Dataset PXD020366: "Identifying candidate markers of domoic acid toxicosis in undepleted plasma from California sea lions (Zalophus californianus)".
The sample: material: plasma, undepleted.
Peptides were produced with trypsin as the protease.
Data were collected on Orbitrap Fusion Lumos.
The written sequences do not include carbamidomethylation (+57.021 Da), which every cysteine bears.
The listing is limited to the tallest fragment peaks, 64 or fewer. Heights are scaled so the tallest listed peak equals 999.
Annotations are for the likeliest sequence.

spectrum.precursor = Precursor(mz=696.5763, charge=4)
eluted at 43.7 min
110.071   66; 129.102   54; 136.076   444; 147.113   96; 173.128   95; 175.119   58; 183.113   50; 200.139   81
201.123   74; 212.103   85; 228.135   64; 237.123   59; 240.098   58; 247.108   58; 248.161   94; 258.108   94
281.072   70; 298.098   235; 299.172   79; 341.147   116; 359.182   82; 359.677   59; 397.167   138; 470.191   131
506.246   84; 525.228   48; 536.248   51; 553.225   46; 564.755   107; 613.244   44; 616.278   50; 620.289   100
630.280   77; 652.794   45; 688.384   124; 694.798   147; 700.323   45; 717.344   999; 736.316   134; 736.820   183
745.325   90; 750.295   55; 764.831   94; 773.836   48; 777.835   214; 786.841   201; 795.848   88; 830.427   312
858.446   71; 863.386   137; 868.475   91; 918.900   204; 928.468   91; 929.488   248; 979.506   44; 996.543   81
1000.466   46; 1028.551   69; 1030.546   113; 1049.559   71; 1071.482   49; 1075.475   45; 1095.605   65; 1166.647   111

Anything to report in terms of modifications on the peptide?
The answer is no.

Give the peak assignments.
147.113	y1
248.161	y2
506.246	y4
620.289	y5
717.344	y6
830.427	y7
929.488	y8
1030.546	y9
298.098	b2
397.167	b3
613.244	b5
750.295	b6
863.386	b7
1071.482	b9
536.248	b9^2+
564.755	b10^2+
630.280	b11^2+
694.798	b12^2+
745.325	b13^2+
795.848	b14^2+
129.102	y1-H2O
700.323	y6-NH3
736.316	b13-H2O^2+
786.841	b14-H2O^2+
918.900	b16-H2O^2+
173.128	int(VT-CO)
183.113	int(VT-H2O)
201.123	int(VT)
212.103	int(PN)
341.147	int(PNE)
470.191	int(PNEE)
110.071	immonium H
136.076	immonium Y
736.820	b13-H2O^2+ iso1

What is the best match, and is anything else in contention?
CHVTDHIHAGMETTYTVLPNEETK
Probability correct: 0.99